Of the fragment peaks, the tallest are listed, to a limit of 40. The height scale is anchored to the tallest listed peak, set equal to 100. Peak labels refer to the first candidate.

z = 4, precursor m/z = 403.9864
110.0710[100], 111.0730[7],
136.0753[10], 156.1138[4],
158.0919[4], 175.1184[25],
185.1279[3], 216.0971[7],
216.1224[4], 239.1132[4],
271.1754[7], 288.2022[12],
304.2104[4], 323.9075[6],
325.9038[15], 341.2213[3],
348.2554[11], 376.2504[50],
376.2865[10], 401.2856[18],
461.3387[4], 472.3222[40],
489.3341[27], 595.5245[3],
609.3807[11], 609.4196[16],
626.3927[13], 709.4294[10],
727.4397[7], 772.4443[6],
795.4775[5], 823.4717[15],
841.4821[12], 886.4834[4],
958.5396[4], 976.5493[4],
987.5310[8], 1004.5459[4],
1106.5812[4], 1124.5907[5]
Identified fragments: 110.0710 immonium H, 376.2504 b1, 472.3222 y4, 489.3341 b2, 175.1184 y1, 401.2856 y3, 823.4717 b5-H2O, 626.3927 b3, 841.4821 b5, 288.2022 y2, 609.3807 y5, 348.2554 a1, 136.0753 immonium Y, 709.4294 b4-H2O, 987.5310 y8, 271.1754 y2-NH3, 111.0730 immonium H iso1, 727.4397 b4, 216.0971 internal TN, 772.4443 y6, 1124.5907 y9, 461.3387 a2, 158.0919 y1-NH3, 1004.5459 b6, 886.4834 y7, 976.5493 a6, 239.1132 internal HT, 1106.5812 y9-H2O, 185.1279 internal AL
Sequence: (+304.21)-AIHTNYHALLR
Chance of being right: 99%
PTMs: a TMTpro tag on the N-terminus
Precursor error: -0.3 ppm
Backbone bonds with an ion: 10 of 10
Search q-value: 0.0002
Source protein: 4'-phosphopantetheine phosphatase (Pank4, Q80YV4)
Protein positions: 776-786
Precursor neutral mass: 1611.916 Da
Residues the ladder does not order: none

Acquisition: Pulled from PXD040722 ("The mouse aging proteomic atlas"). This sample is of Mus musculus origin. Recorded for this sample: strain: C57BL/6J; genotype: wild type; mixed in run: ages 6, 15, 24 and 30 months. The proteins were cleaved with trypsin. Acquired on Orbitrap Fusion Lumos.